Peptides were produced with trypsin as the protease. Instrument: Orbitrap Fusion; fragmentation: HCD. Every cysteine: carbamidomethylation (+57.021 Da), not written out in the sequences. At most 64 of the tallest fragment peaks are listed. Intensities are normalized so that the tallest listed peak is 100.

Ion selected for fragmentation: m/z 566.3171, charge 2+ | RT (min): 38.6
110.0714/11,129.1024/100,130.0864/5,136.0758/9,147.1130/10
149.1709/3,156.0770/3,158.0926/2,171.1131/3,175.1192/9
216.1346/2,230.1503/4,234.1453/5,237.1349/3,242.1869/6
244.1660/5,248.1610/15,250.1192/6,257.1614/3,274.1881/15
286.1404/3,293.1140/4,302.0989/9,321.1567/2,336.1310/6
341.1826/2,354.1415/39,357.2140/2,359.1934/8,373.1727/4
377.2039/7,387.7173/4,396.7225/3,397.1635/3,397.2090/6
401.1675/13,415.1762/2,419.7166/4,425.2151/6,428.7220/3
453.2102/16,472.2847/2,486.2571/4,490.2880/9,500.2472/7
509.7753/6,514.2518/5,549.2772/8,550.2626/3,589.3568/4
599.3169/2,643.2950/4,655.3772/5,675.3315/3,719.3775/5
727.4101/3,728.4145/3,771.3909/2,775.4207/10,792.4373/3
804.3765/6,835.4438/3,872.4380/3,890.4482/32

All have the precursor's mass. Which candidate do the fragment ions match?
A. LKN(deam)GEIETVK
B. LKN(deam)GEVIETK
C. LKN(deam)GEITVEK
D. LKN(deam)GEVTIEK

Choice B, LKN(deam)GEVIETK.

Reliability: 99%
Fragment assignments: 129.1024 (y1-H2O), 130.0864 (y1-NH3), 147.1130 (y1), 230.1503 (y2-H2O), 242.1869 (b2), 248.1610 (y2), 286.1404 (int(GEV)), 302.0989 (int(N(deam)GE)), 357.2140 (b3), 359.1934 (y3-H2O), 377.2039 (y3), 397.2090 (b4-NH3), 401.1675 (int(N(deam)GEV)), 490.2880 (y4), 509.7753 (y9²⁺), 589.3568 (y5), 775.4207 (y7), 872.4380 (y8-H2O), 890.4482 (y8)